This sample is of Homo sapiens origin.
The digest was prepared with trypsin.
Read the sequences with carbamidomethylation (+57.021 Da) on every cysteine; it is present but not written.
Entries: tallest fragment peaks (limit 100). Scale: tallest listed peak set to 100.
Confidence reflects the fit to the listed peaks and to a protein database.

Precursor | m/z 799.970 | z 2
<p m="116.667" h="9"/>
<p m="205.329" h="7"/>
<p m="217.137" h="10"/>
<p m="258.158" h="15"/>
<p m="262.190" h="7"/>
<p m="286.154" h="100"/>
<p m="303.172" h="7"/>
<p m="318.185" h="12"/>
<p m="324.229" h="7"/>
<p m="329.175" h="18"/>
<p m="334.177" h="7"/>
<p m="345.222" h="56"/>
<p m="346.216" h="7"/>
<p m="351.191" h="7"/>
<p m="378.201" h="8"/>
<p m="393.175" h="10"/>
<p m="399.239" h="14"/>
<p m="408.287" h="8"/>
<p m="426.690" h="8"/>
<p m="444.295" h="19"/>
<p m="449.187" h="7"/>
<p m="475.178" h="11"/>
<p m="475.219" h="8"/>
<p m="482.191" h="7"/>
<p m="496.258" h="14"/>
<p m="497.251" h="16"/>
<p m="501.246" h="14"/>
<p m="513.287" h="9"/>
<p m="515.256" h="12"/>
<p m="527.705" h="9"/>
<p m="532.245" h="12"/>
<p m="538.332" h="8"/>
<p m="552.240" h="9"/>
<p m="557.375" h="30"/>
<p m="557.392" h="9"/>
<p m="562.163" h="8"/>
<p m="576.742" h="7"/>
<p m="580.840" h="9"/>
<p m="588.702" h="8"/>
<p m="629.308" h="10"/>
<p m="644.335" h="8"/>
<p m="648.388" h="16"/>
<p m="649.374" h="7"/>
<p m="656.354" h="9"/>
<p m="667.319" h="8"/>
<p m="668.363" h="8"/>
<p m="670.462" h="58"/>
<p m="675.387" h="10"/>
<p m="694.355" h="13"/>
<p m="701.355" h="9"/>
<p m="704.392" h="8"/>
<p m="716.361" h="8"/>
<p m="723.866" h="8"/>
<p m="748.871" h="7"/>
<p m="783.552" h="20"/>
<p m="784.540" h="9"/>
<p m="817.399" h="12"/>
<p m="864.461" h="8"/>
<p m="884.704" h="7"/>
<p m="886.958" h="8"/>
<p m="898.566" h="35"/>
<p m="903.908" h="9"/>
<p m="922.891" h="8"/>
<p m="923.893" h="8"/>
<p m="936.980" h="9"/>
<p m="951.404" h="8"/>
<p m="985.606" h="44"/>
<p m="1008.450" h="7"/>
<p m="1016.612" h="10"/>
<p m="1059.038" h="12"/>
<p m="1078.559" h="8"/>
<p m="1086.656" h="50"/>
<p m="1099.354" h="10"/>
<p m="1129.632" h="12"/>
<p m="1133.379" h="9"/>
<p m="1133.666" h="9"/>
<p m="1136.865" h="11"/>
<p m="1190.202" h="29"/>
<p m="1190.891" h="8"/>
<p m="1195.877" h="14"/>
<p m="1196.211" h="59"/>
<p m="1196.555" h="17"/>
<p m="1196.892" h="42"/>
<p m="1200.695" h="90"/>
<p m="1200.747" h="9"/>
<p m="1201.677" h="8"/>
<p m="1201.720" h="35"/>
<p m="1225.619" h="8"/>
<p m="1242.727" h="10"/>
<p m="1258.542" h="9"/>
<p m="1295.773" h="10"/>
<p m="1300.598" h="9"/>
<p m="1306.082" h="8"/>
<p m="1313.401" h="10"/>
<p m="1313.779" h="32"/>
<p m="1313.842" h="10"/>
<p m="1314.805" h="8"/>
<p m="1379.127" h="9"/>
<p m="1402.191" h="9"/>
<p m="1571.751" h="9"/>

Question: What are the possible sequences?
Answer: VWINTSDIILVGLR
How sure: firm, 99%

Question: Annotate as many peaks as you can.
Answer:
mz,ion
258.158,a(2)
286.154,b(2)
345.222,y(3)
399.239,b(3)
444.295,y(4)
496.258,b(4)-NH3
513.287,b(4)
557.375,y(5)
648.388,y(12)-H2O++
670.462,y(6)
701.355,b(6)
783.552,y(7)
898.566,y(8)
985.606,y(9)
1086.656,y(10)
1200.695,y(11)
1295.773,y(12)-H2O
1313.779,y(12)

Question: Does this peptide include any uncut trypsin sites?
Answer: It has none.